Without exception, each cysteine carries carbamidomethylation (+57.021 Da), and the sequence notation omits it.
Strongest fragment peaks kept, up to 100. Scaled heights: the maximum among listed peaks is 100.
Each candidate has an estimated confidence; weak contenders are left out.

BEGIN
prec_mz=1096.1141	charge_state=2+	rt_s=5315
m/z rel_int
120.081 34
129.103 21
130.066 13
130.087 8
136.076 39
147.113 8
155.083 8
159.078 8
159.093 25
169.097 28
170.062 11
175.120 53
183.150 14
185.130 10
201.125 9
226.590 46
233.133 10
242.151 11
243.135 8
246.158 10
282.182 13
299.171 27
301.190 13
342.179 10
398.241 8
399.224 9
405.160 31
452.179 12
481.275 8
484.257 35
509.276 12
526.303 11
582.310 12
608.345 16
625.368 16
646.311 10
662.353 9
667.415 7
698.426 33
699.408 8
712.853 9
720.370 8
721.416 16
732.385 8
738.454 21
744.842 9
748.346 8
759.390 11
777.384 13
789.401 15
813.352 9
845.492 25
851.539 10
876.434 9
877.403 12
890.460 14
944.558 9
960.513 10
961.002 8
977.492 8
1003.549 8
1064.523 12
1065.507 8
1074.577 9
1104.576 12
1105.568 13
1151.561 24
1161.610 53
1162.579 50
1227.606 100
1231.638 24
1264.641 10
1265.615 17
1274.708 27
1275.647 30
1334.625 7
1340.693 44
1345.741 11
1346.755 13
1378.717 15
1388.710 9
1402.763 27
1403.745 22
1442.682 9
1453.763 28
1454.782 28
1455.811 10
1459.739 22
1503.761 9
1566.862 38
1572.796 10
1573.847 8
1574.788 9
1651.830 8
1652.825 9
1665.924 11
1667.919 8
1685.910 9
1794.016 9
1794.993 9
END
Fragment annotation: 175.120 is y1 +R, 484.257 is y4 +PPD, 1227.606 is y11, 1340.693 is y12 +L, 1453.763 is y13 +I, 1566.862 is y14 +L, 1665.924 is y15 +V, 185.130 is b2 +AL, 299.171 is b3 +N, 398.241 is b4 +V, 526.303 is b6 +GA, 625.368 is b7 +V, 738.454 is b8 +L, 851.539 is b9 +I, 509.276 is b6-17, 608.345 is b7-17, 282.182 is internal-LAP, 342.179 is internal-NVGA, 120.081 is imm(F)
Best hit: ALNVGAVLILPEGFELAPPDR - secure
Monoisotopic mass: 2190.2049 Da; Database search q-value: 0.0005; Measured neutral mass: 2190.214 Da; Specificity: one end was not made by the enzyme; Order not shown by the fragments: A1-L2, G5-A6, P11-A17, P18-D20

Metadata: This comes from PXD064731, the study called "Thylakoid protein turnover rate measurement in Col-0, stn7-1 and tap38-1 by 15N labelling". The sample derives from Arabidopsis thaliana. Proteins were proteolysed with trypsin. Acquisition details: instrument Orbitrap Exploris 240, fragmentation HCD.